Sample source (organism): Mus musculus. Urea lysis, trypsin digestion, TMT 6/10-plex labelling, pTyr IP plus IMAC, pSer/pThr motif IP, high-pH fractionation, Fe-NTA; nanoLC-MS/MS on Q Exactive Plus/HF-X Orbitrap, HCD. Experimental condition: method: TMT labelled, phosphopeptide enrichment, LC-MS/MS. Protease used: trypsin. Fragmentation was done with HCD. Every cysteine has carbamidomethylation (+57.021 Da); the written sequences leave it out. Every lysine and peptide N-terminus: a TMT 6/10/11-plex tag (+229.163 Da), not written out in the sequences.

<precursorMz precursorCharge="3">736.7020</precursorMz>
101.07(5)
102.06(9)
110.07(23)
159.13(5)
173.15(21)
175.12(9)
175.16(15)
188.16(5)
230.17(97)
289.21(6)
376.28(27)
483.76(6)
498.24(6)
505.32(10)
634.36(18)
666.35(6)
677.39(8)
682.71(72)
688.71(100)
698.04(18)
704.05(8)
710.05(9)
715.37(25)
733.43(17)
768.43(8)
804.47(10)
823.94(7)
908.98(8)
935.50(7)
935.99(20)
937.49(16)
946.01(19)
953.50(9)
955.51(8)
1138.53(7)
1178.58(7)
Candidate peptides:
1. S(ph)M(ox)EKENMAVEEK - 95%
Modified residues: phosphorylation on S1 and oxidation on M2
Calculated mass: 2207.0824 Da
Explained intensity: 38%
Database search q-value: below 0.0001
Taxon: Mus musculus
Observed mass: 2207.084 Da
Peak identities:
mz,ion
230.17,tag ion
376.28,y1
715.37,p-CH4SO^3
634.36,y3
733.43,y4
505.32,y2
804.47,y5
102.06,E immonium
704.05,p-H3PO4^3
768.43,y9^2
935.50,y6
1178.58,y8
823.94,y10-H2O^2